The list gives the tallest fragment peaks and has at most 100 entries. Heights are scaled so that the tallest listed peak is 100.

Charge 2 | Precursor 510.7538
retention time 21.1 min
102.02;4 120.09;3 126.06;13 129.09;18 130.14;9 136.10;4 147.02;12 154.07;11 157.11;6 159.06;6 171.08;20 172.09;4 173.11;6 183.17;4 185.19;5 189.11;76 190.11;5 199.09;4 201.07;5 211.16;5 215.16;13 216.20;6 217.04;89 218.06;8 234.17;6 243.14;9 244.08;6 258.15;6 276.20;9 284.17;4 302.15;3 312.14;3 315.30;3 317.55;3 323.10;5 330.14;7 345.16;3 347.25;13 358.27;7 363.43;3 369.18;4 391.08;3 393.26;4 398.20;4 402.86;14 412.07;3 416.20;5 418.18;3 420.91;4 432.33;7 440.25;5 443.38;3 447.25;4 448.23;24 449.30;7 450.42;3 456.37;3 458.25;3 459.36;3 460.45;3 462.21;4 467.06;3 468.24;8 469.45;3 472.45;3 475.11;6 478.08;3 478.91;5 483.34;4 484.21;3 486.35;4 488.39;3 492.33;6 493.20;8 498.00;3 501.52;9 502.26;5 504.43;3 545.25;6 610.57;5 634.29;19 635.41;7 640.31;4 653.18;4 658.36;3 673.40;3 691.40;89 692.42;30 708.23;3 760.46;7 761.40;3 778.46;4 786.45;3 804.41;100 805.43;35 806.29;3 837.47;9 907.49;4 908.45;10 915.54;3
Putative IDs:
1) SELGWTAEK [0.99]
Mods: none
Theoretical neutral mass: 1019.4924 Da
Precursor error: +0.7 ppm
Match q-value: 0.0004
Neutral mass: 1019.493 Da
Interpreted peaks: 129.09: y1-H2O, 147.02: y1, 159.06: Imm-W, 189.11: a2, 199.09: b2-H2O, 217.04: b2, 258.15: y2-H2O, 276.20: y2, 302.15: a3, 312.14: b3-H2O, 347.25: y3, 369.18: b4-H2O, 402.86: y7^2+, 448.23: y4, 449.30: y4 13C, 501.52: parent-H2O^2+, 634.29: y5, 635.41: y5 13C, 691.40: y6, 692.42: y6 13C, 786.45: y7-H2O, 804.41: y7, 805.43: y7 13C

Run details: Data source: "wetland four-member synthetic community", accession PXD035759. Recorded for this sample: organism: Ruminiclostridium cellulolyticum + Desulfovibrio vulgaris + Methanospirillum hungatei + Methanosaeta concilii; strain: H10 + Hildenborough + JF-1 + GP6; material: cells (quad-culture cell pellet); medium: modified VM medium with 10 g/L cellulose. Digestion was done with trypsin. Spectra from LTQ Orbitrap Elite, fragmentation method HCD. Low-resolution MS/MS; allow 0.5 m/z on fragment masses.